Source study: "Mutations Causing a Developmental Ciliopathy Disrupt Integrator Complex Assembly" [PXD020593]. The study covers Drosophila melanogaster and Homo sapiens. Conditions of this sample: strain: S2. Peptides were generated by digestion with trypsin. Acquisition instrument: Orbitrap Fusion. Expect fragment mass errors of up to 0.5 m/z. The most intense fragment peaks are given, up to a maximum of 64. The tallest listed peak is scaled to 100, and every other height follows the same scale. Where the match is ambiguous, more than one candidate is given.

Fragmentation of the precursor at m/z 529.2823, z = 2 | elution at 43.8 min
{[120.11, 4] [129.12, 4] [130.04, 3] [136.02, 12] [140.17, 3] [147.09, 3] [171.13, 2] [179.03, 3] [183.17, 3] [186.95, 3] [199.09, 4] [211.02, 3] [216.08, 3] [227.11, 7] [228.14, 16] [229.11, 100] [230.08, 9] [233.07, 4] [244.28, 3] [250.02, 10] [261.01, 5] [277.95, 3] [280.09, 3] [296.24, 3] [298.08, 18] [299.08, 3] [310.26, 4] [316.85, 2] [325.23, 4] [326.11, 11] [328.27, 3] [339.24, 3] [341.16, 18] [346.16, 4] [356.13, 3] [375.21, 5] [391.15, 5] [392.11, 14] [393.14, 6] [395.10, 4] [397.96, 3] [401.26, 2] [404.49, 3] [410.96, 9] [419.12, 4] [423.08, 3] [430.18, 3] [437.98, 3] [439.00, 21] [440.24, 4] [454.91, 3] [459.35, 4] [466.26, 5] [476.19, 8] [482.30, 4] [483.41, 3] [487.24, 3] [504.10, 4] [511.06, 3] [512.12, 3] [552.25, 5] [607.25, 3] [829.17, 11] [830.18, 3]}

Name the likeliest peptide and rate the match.
(pyro)-QDVLINYPL (prob. 0.99)

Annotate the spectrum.
136.02 imm Y
199.09 a2
227.11 b2
229.11 y2
298.08 a3
326.11 b3
392.11 y3
439.00 b4
552.25 b5
829.17 b7
830.18 b7 13C